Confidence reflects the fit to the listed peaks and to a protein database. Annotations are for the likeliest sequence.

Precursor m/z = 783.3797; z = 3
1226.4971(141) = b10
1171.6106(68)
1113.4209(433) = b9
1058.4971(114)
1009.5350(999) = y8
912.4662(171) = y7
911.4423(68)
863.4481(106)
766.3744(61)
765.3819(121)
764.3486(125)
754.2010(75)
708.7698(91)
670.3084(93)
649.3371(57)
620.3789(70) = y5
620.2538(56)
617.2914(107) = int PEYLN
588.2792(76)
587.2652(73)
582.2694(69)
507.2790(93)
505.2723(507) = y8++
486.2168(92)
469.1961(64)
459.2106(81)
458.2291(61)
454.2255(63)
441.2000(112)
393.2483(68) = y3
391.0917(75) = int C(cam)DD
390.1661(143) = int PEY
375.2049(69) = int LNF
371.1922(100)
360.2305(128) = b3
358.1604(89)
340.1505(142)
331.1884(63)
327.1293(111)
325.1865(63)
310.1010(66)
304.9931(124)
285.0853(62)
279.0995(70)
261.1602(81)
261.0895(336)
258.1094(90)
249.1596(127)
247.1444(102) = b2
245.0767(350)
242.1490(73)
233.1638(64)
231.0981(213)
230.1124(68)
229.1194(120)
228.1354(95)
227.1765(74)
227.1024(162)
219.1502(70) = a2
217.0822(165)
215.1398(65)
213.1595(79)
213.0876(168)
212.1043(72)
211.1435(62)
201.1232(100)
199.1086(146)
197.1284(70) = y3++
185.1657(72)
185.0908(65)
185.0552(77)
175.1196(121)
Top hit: VFIM(ox)DTC(cam)DDLIPEYLNFVK [90%]
Molecular formula: C107H162N22O33S2; Calculated monoisotopic mass: 2347.1116 Da; Precursor mass error: +2.4 ppm; Intensity explained: 35%; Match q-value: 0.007; Measured neutral mass: 2347.117 Da; Order not fixed by the main ion series: V1-F2, M4-D9, E13-Y14, L15-N16, F17-K19

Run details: Proteins were cut into peptides with trypsin. Fragmentation by HCD; spectra measured on Q Exactive HF-X.